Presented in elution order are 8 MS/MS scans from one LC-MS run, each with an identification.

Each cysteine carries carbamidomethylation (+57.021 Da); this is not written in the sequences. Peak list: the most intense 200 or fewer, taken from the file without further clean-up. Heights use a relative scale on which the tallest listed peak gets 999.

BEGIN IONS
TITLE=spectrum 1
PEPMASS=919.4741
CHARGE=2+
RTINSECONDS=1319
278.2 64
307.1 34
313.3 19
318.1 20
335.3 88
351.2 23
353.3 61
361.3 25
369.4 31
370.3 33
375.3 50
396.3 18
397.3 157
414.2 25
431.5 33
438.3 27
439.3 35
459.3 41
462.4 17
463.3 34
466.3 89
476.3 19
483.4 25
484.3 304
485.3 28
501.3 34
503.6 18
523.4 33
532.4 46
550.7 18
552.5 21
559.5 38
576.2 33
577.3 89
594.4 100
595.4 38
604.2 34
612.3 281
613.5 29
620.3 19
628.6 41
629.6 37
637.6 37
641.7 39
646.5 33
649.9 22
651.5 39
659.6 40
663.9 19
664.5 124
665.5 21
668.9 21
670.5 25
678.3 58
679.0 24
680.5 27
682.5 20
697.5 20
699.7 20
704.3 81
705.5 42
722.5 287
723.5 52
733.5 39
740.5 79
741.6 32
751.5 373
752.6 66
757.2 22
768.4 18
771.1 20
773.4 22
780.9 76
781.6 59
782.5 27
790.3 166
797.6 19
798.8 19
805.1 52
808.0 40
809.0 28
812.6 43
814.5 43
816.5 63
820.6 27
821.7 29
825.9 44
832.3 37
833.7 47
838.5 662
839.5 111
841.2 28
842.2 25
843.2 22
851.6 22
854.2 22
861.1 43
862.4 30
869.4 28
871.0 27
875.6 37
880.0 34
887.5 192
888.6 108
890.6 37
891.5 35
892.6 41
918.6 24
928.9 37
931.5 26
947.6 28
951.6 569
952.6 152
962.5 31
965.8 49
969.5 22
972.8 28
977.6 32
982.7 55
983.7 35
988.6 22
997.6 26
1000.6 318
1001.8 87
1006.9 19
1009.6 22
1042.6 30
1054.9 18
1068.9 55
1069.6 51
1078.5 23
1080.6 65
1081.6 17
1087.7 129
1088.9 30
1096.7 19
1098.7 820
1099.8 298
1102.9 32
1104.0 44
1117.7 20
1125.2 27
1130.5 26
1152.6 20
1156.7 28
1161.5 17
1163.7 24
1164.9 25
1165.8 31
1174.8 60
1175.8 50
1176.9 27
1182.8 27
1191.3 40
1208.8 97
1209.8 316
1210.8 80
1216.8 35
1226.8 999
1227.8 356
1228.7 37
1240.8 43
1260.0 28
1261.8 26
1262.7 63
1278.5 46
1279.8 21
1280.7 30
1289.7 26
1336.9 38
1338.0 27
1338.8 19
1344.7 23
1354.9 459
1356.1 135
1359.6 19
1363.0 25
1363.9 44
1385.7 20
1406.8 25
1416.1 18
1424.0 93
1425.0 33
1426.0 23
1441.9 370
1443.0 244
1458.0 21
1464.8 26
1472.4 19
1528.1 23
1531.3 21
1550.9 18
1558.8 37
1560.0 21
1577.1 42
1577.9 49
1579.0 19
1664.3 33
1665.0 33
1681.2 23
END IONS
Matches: {"TSAHSKQFLSSSTTISR": "confident"}
Interpreted peaks: 375.3 y3, 577.3 y5, 664.5 y6, 751.5 y7, 838.5 y8, 951.6 y9, 1098.7 y10, 1226.8 y11, 1354.9 y12, 1441.9 y13, 790.3 y14++, 397.3 b4, 484.3 b5, 612.3 b6, 740.5 b7, 887.5 b8, 1000.6 b9, 1087.7 b10, 1174.8 b11, 1261.8 b12, 459.3 y4-NH3, 646.5 y6-H2O, 820.6 y8-H2O, 1208.8 y11-H2O, 1209.8 y11-NH3, 466.3 b5-H2O, 594.4 b6-H2O, 722.5 b7-H2O, 982.7 b9-H2O, 1069.6 b10-H2O, 1156.7 b11-H2O, 1344.7 b13-H2O, 1558.8 b15-H2O, 485.3 b5 M+1, 613.5 b6 M+1, 665.5 y6 M+1, 741.6 b7 M+1, 752.6 y7 M+1, 839.5 y8 M+1, 888.6 b8 M+1, 952.6 y9 M+1, 983.7 b9-H2O M+1, 1001.8 b9 M+1, 1099.8 y10 M+1, 1175.8 b11 M+1, 1210.8 y11-NH3 M+1, 1227.8 y11 M+1, 1356.1 y12 M+1, 1443.0 y13 M+1, 1560.0 b15-H2O M+1

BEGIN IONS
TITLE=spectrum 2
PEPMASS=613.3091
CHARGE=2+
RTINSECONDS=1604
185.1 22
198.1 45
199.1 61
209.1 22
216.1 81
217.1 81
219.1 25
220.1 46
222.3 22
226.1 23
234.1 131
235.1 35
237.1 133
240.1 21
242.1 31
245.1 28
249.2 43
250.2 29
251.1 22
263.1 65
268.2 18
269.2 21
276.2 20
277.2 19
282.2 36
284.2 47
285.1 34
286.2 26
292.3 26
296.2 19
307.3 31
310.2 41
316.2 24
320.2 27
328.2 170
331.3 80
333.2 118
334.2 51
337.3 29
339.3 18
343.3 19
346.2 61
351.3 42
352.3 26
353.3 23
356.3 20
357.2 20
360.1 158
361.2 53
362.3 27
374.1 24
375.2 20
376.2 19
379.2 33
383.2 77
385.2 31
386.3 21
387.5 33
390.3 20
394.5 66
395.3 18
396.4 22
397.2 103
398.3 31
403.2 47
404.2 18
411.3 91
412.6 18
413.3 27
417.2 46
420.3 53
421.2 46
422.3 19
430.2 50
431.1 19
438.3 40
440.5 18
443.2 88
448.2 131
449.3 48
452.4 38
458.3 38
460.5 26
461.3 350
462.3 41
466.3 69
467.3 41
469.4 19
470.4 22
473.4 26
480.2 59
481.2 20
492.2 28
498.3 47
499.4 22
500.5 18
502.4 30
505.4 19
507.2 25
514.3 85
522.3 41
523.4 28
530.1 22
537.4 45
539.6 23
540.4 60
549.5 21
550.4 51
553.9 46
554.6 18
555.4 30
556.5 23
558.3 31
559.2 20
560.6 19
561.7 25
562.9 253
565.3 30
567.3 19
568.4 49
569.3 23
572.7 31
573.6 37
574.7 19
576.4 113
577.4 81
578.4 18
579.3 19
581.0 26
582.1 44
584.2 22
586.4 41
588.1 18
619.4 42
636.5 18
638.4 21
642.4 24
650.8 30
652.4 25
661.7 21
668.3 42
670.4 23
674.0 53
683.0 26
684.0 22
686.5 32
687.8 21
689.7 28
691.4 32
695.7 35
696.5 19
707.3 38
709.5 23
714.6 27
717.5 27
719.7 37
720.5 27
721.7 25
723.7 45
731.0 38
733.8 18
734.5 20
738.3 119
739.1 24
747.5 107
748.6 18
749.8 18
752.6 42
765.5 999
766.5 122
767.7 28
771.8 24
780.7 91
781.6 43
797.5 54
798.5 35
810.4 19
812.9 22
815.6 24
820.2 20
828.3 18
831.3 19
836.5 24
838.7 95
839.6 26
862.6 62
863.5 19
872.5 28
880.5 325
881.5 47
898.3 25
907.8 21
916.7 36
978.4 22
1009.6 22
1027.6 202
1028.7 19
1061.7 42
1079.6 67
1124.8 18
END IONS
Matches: {"TPFDPKETYK": "confident"}
Interpreted peaks: 310.2 y2, 411.3 y3, 765.5 y6, 880.5 y7, 1027.6 y8, 514.3 y8++, 562.9 y9++, 199.1 b2, 346.2 b3, 461.3 b4, 558.3 b5, 1079.6 b9, 747.5 y6-H2O, 328.2 b3-H2O, 443.2 b4-H2O, 797.5 b7-H2O, 462.3 b4 M+1, 748.6 y6-H2O M+1, 766.5 y6 M+1, 881.5 y7 M+1, 1028.7 y8 M+1

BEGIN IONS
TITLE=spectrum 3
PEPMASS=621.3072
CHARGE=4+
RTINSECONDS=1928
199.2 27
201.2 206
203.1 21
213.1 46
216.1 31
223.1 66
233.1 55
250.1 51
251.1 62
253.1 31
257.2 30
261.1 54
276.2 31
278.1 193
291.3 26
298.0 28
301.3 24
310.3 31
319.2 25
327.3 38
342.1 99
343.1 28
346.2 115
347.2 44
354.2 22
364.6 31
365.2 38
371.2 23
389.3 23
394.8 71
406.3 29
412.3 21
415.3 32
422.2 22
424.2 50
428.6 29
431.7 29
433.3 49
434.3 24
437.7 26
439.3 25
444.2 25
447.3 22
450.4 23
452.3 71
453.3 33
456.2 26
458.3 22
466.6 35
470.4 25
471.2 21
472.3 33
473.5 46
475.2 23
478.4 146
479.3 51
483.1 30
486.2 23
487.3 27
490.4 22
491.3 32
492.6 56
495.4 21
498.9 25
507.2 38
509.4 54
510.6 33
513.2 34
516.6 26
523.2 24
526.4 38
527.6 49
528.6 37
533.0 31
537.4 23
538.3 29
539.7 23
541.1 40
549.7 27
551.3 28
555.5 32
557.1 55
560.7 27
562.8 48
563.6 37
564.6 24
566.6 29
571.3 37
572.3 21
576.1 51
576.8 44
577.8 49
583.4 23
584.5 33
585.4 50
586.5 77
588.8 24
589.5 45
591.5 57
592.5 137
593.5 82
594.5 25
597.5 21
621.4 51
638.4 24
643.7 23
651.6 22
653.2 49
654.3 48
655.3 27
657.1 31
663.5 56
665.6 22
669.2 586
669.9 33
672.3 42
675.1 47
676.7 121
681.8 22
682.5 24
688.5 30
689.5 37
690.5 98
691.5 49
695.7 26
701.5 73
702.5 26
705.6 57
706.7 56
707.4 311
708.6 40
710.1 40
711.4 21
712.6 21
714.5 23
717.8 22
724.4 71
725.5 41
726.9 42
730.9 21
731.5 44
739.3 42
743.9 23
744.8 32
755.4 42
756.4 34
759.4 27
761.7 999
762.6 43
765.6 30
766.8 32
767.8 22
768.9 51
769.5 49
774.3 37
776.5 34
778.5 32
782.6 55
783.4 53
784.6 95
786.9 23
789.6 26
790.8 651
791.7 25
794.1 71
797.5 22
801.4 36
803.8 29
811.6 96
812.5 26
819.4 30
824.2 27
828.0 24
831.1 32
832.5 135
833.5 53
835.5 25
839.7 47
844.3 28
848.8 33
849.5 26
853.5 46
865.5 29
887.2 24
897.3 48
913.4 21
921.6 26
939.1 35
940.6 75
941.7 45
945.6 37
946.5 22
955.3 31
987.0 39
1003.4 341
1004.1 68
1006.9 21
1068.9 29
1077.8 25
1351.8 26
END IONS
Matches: {"ISYNPDEPSKPSNIESATKNYK": "confident"}
Interpreted peaks: 310.3 y2, 811.6 y7, 940.6 y8, 1351.8 y12, 676.7 y12++, 832.5 y15++, 1003.4 y18++, 669.2 y18+++, 707.4 y19+++, 761.7 y20+++, 790.8 y21+++, 201.2 b2, 478.4 b4, 690.5 b6, 819.4 b7, 592.5 y16-H2O+++, 479.3 b4 M+1, 691.5 b6 M+1, 812.5 y7 M+1, 941.7 y8 M+1

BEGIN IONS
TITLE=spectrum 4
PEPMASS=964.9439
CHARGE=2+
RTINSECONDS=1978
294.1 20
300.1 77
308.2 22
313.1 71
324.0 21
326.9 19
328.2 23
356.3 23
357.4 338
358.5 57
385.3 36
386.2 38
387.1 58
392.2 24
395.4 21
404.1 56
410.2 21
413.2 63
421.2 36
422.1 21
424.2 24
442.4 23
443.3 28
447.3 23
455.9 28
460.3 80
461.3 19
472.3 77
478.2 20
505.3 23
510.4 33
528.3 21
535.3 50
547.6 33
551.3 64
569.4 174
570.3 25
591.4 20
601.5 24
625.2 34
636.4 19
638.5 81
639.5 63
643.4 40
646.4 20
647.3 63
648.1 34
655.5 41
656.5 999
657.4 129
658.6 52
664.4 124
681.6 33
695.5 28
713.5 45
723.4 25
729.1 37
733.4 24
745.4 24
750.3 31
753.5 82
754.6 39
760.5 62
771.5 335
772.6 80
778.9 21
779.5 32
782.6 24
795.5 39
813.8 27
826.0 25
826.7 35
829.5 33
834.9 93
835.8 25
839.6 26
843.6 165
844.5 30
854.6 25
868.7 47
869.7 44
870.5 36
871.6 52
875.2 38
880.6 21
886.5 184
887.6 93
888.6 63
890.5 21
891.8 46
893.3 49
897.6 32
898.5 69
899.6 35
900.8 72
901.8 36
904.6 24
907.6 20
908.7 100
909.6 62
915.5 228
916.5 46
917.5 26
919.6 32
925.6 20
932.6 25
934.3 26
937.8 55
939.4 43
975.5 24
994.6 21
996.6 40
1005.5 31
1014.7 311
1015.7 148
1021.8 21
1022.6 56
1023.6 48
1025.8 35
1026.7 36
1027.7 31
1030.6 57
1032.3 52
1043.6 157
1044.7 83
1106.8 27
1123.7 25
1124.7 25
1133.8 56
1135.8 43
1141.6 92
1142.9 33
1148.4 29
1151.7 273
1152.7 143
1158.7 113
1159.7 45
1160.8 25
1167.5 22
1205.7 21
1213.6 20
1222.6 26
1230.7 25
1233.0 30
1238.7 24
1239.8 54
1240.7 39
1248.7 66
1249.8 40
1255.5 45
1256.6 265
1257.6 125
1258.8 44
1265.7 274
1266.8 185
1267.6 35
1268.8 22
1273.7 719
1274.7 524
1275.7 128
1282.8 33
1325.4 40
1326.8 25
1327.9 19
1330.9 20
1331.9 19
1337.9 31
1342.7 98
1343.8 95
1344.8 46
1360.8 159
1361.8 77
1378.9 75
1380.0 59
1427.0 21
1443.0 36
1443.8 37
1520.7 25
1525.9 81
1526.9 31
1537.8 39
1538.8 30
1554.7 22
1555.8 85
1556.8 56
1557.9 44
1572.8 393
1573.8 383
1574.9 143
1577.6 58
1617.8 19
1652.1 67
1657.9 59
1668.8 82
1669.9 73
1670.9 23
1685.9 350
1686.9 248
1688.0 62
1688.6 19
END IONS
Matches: {"NECFLNHKDDSPDLPK": "confident"}
Interpreted peaks: 357.4 y3, 472.3 y4, 569.4 y5, 656.5 y6, 771.5 y7, 886.5 y8, 1014.7 y9, 1151.7 y10, 1265.7 y11, 1525.9 y13, 1685.9 y14, 551.3 b4, 664.4 b5, 915.5 b7, 1043.6 b8, 1158.7 b9, 1273.7 b10, 1572.8 b13, 638.5 y6-H2O, 753.5 y7-H2O, 996.6 y9-H2O, 1248.7 y11-NH3, 386.2 b3-H2O, 387.1 b3-NH3, 646.4 b5-H2O, 647.3 b5-NH3, 760.5 b6-H2O, 898.5 b7-NH3, 1141.6 b9-NH3, 1256.6 b10-NH3, 1342.7 b11-H2O, 1555.8 b13-NH3, 1668.8 b14-NH3, 636.4 a5, 843.6 y14++ or b14++, 1360.8 b11 or y12-H2O, 358.5 y3 M+1, 570.3 y5 M+1, 657.4 y6 M+1, 754.6 y7-H2O M+1, 772.6 y7 M+1, 887.6 y8 M+1, 899.6 b7-NH3 M+1, 916.5 b7 M+1, 1015.7 y9 M+1, 1044.7 b8 M+1, 1152.7 y10 M+1, 1159.7 b9 M+1, 1249.8 y11-NH3 M+1, 1257.6 b10-NH3 M+1, 1266.8 y11 M+1, 1274.7 b10 M+1, 1343.8 b11-H2O M+1, 1526.9 y13 M+1, 1556.8 b13-NH3 M+1, 1573.8 b13 M+1, 1669.9 b14-NH3 M+1, 1686.9 y14 M+1

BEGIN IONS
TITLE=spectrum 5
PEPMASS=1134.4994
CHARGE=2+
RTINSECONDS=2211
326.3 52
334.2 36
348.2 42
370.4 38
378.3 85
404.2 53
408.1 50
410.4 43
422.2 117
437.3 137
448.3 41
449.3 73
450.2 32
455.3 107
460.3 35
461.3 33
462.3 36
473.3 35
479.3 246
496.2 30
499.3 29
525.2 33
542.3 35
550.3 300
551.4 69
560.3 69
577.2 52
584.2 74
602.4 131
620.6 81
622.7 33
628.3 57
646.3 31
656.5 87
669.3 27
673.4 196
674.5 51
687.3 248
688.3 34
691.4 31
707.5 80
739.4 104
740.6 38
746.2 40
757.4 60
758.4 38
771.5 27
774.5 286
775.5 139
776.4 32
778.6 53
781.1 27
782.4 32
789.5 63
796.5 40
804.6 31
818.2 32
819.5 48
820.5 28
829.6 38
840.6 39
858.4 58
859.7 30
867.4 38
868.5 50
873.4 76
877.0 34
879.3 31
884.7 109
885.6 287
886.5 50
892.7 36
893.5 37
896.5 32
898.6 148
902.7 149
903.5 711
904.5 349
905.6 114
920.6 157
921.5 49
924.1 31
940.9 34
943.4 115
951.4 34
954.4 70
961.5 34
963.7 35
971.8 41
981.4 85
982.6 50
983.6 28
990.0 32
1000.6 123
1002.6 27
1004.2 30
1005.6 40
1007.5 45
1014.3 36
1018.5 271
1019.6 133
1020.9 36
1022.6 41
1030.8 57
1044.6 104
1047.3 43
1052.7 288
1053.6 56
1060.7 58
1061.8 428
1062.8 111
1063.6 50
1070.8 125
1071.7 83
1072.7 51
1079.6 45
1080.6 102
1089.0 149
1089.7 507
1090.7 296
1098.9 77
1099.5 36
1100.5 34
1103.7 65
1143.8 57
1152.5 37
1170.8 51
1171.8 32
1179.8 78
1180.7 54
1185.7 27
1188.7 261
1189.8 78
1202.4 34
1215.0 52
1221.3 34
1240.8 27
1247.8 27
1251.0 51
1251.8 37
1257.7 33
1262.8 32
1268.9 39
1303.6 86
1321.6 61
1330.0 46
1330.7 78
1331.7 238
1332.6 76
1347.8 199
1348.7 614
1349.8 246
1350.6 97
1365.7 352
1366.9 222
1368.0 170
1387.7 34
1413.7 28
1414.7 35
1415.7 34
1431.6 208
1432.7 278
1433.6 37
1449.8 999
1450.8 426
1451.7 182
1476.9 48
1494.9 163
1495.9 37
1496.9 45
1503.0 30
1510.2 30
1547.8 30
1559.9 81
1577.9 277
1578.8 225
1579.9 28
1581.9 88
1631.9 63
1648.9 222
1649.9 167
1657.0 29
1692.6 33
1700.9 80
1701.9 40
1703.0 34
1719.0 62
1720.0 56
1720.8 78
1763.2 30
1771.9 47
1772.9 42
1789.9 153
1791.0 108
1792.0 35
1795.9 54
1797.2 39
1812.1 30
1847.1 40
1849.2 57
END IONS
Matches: {"ELTEFAKTCVADESHAGCDK": "confident"}
Interpreted peaks: 422.2 y3, 479.3 y4, 550.3 y5, 687.3 y6, 774.5 y7, 903.5 y8, 1018.5 y9, 1089.7 y10, 1188.7 y11, 1348.7 y12, 1449.8 y13, 1577.9 y14, 1648.9 y15, 1795.9 y16, 898.6 y16++, 473.3 b4, 691.4 b6, 819.5 b7, 920.6 b8, 1080.6 b9, 1179.8 b10, 1365.7 b12, 1494.9 b13, 1581.9 b14, 1789.9 b16, 1847.1 b17, 1061.8 b19++, 462.3 y4-NH3, 757.4 y7-NH3, 1000.6 y9-H2O, 1330.7 y12-H2O, 1431.6 y13-H2O, 1432.7 y13-NH3, 326.3 b3-H2O, 455.3 b4-H2O, 602.4 b5-H2O, 673.4 b6-H2O, 902.7 b8-H2O, 1347.8 b12-H2O, 1476.9 b13-H2O, 1700.9 b15-H2O, 1771.9 b16-H2O, 551.4 y5 M+1, 674.5 b6-H2O M+1, 688.3 y6 M+1, 758.4 y7-NH3 M+1, 775.5 y7 M+1, 820.5 b7 M+1, 904.5 y8 M+1, 921.5 b8 M+1, 1019.6 y9 M+1, 1090.7 y10 M+1, 1180.7 b10 M+1, 1189.8 y11 M+1, 1349.8 y12 M+1, 1366.9 b12 M+1, 1433.6 y13-NH3 M+1, 1450.8 y13 M+1, 1495.9 b13 M+1, 1578.8 y14 M+1, 1649.9 y15 M+1, 1791.0 b16 M+1

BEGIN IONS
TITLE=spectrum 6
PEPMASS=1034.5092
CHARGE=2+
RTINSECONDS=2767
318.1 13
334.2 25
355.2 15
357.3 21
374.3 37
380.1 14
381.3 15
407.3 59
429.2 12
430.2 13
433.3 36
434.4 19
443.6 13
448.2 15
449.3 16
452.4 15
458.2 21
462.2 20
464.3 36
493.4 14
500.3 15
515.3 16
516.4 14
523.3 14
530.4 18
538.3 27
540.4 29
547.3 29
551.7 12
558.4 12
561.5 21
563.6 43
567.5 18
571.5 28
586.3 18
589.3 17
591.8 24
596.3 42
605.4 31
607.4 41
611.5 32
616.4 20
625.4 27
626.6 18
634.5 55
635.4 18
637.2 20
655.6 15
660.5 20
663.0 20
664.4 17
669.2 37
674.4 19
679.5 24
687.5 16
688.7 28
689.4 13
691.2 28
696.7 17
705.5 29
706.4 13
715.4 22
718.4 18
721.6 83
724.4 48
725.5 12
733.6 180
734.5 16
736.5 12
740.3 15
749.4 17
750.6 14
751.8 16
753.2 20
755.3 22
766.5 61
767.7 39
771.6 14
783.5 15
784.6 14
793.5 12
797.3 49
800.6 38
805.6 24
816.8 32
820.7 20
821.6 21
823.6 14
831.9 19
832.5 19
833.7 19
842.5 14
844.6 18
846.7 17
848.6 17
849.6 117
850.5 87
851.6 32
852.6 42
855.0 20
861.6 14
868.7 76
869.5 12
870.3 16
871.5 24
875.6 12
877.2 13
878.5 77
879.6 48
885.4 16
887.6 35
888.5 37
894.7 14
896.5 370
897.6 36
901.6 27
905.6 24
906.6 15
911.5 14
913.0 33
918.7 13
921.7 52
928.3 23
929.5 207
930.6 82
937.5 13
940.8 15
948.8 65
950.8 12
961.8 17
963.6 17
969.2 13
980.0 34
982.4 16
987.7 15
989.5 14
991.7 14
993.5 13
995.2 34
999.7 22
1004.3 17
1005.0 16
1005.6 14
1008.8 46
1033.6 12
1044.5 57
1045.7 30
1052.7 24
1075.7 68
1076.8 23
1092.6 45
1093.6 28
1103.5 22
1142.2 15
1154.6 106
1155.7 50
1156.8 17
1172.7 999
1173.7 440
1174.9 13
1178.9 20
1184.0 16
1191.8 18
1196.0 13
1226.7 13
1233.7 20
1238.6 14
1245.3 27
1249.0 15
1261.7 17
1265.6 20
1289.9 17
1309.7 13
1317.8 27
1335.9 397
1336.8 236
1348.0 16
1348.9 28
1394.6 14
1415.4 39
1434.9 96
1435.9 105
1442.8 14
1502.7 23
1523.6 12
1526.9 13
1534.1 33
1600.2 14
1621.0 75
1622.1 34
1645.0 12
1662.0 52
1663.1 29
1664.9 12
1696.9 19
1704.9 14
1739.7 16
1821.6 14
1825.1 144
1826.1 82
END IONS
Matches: {"GDKFWVYPPEKGQEYPK": "confident"}
Interpreted peaks: 407.3 y3, 721.6 y6, 849.6 y7, 1075.7 y9, 1172.7 y10, 1335.9 y11, 1434.9 y12, 1621.0 y13, 634.5 b5, 733.6 b6, 896.5 b7, 1662.0 b14, 1825.1 b15, 1154.6 y10-H2O, 1317.8 y11-H2O, 715.4 b6-H2O, 878.5 b7-H2O, 705.5 a6, 868.7 a7, 635.4 b5 M+1, 734.5 b6 M+1, 897.6 b7 M+1, 1076.8 y9 M+1, 1173.7 y10 M+1, 1336.8 y11 M+1, 1435.9 y12 M+1, 1622.1 y13 M+1, 1663.1 b14 M+1, 1826.1 b15 M+1

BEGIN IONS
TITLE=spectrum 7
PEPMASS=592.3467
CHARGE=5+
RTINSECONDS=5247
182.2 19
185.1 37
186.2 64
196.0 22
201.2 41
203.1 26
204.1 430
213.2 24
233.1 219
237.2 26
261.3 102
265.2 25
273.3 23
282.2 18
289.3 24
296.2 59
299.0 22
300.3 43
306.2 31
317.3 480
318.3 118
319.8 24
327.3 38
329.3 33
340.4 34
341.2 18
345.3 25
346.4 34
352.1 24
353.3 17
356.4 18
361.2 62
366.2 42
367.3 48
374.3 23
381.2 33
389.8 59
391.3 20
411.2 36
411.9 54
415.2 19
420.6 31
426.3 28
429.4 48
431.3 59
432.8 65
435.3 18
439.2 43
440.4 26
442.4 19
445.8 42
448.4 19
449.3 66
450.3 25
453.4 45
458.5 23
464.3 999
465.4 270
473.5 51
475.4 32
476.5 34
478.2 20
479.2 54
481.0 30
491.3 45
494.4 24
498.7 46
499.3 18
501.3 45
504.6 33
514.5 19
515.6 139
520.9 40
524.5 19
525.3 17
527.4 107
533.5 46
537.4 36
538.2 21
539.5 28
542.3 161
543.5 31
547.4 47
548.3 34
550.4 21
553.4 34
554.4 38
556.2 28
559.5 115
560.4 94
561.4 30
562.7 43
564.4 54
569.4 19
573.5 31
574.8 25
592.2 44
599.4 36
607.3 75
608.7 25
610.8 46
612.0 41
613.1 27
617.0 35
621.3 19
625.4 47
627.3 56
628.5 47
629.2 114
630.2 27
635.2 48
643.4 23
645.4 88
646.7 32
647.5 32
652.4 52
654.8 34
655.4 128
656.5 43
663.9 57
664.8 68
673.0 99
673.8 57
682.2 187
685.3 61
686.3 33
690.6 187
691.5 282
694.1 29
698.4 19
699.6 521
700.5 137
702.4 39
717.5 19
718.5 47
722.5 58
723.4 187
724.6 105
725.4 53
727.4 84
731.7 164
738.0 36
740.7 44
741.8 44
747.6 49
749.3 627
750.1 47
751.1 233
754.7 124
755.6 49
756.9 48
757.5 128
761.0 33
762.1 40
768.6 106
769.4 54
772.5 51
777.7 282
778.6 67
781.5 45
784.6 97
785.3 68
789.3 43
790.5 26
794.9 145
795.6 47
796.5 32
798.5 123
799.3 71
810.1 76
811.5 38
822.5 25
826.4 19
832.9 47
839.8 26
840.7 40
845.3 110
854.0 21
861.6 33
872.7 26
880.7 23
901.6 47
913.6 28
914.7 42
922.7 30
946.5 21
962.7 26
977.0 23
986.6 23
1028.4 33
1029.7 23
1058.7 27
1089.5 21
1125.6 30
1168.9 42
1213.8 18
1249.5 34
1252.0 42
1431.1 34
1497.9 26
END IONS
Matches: {"TTVHFNRPFLIAVVLKDTQSIIFLGK": "confident"}
Interpreted peaks: 204.1 y2, 317.3 y3, 464.3 y4, 233.1 y4++, 690.6 y6, 777.7 y7, 731.7 y13++, 203.1 b2, 439.2 b4, 699.6 b12++, 749.3 b13++, 798.5 b14++, 794.9 b21+++, 559.5 y5-H2O, 682.2 y12++ or b6-H2O, 465.4 y4 M+1, 778.6 y7 M+1

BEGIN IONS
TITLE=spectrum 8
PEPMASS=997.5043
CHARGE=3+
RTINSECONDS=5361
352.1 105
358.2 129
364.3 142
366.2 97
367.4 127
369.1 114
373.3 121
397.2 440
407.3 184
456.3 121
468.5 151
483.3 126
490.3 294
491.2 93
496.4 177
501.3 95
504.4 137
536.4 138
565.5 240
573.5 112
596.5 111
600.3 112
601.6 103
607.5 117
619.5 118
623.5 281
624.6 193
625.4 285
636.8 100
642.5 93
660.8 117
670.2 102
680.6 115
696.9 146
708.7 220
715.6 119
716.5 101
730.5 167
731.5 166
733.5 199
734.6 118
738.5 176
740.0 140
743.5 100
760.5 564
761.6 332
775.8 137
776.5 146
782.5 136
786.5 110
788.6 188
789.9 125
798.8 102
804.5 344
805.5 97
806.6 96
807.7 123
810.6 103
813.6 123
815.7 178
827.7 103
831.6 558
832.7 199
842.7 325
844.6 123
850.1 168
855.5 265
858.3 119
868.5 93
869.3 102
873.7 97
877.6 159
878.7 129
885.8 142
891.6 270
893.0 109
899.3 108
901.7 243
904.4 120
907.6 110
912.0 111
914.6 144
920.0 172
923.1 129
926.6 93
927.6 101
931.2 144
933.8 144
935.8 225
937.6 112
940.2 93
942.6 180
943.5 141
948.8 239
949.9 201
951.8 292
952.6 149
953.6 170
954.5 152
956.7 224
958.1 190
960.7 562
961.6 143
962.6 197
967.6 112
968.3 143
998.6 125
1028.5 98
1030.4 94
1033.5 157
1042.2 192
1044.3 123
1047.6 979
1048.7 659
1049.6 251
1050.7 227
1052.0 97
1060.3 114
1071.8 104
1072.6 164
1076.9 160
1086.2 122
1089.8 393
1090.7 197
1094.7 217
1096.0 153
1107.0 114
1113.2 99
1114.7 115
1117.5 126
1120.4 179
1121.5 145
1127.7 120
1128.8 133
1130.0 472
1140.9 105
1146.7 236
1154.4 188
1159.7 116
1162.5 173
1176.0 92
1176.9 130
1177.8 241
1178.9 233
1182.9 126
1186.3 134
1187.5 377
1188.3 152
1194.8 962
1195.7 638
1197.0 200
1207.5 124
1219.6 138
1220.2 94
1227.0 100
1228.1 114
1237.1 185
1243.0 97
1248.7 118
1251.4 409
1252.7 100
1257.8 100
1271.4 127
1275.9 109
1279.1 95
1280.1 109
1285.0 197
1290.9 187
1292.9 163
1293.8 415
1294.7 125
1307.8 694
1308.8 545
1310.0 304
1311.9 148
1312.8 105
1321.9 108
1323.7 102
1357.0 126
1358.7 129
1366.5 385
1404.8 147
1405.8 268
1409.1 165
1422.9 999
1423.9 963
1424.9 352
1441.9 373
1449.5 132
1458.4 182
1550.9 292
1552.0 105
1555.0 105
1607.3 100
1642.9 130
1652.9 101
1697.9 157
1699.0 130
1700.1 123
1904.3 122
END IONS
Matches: {"FINDKDASVVGFFKDLFSEAHSEFLK": "confident"}
Interpreted peaks: 407.3 y3, 536.4 y4, 623.5 y5, 760.5 y6, 831.6 y7, 960.7 y8, 1047.6 y9, 1194.8 y10, 1307.8 y11, 1422.9 y12, 1550.9 y13, 1697.9 y14, 923.1 y15++, 951.8 y16++, 1130.0 y20++, 1187.5 y21++, 1251.4 y22++, 733.5 b6, 804.5 b7, 891.6 b8, 1089.8 b10, 1146.7 b11, 1293.8 b12, 842.7 b15++, 899.3 b16++, 1292.9 b23++, 1366.5 b24++, 743.5 y6-NH3, 1404.8 y12-H2O, 1405.8 y12-NH3, 786.5 b7-H2O, 734.6 b6 M+1, 761.6 y6 M+1, 805.5 b7 M+1, 832.7 y7 M+1, 961.6 y8 M+1, 1048.7 y9 M+1, 1090.7 b10 M+1, 1195.7 y10 M+1, 1294.7 b12 M+1, 1423.9 y12 M+1, 1552.0 y13 M+1, 1699.0 y14 M+1

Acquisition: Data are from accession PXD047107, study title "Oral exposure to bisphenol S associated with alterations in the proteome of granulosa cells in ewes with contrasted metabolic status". Sample from Ovis aries. The study examines how chronic oral bisphenol S exposure (0 or 50 µg/kg/day) affects the granulosa cell proteome of ewes on restricted or well-fed diets, in a 2x2 design with 4 pooled biological replicates per group. Sample conditions: strain: Ile-de-France; material: granulosa cells from preovulatory follicles; fraction: gel band 2. Protein cleavage by trypsin. Measurements were performed with LTQ Orbitrap Velos as the instrument. Fragment m/z values are accurate only to about 0.5.